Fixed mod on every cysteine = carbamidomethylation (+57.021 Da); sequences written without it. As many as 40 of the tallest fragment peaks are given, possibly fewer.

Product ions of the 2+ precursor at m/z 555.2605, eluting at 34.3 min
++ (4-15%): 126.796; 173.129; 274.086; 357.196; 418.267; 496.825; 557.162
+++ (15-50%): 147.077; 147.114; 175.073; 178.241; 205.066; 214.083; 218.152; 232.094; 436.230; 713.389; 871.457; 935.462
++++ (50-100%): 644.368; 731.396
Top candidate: SSGM(+15.99)SPESIAK [99%]
Modifications: oxidation on M4; Share of listed intensity explained: 79%; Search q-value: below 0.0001; Protein match: Glucose-6-phosphate isomerase (gpi-1, Q7K707); Location: 484-494; Organism: Caenorhabditis elegans; Neutral mass: 1108.506 Da; Residues the ladder does not order: P6-E7, S8-I9
Assignments:
147.114	y1
218.152	y2
418.267	y4
644.368	y6
731.396	y7
935.462	y9
175.073	b2
232.094	b3
713.389	y7-18
357.196	y7-18(2+)
871.457	y9-64
214.083	b3-18
147.077	a2
205.066	int GM(+15.99)

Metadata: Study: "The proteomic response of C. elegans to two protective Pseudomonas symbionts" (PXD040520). Sample organism: Caenorhabditis elegans. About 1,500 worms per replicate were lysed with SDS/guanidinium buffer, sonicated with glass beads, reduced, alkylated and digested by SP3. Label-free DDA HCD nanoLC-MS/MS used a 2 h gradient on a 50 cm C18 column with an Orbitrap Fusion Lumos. Experimental condition: material: whole body; genotype: wild type; treatment: Pseudomonas lurida MYb11; time: 12 h post L4 (young adult); medium: peptone-free medium plates. Protease used: trypsin. The spectra come from Orbitrap Fusion Lumos, and fragmentation was by HCD.